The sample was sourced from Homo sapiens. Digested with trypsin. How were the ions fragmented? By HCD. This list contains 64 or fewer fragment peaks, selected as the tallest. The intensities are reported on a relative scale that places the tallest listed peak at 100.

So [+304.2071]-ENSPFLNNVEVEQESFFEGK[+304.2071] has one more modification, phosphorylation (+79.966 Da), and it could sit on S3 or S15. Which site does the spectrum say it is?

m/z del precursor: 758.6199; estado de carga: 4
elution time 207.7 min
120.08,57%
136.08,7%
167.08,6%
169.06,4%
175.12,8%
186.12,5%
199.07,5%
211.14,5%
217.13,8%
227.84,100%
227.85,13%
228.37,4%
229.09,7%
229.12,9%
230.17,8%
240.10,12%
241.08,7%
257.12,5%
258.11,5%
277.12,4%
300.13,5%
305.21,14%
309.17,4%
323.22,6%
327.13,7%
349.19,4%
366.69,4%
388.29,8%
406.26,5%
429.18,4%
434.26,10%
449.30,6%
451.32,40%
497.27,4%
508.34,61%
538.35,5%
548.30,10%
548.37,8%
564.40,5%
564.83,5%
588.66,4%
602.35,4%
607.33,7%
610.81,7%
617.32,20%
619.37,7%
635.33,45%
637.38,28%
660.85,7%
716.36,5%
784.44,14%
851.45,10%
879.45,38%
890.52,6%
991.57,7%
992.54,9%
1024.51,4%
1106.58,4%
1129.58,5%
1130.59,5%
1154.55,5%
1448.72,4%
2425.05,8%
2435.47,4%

[+304.2071]-ENSPFLNNVEVEQES[+79.9663]FFEGK[+304.2071], modified at S15. Supporting ion data: b3 at 635.33, b5 at 879.45 and b6 at 992.54. Fit: S15, not S3.

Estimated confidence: secure
Ions assigned:
y1	451.32
y2	508.34
y3	637.38
y4	784.44
b1	434.26
b2	548.30
b3	635.33
b5	879.45
b6	992.54
b7	1106.58
b10	1448.72
y3-H2O	619.37
y7-H3PO4	1129.58
b3-H2O	617.32
a1	406.26
a3	607.33
a5	851.45
int. NN	229.09
int. VE	229.12
int. EQ-H2O	240.10
int. EQ	258.11
int. FE	277.12
immonium F	120.08
cleaved tag	305.21
y7-H3PO4 iso1	1130.59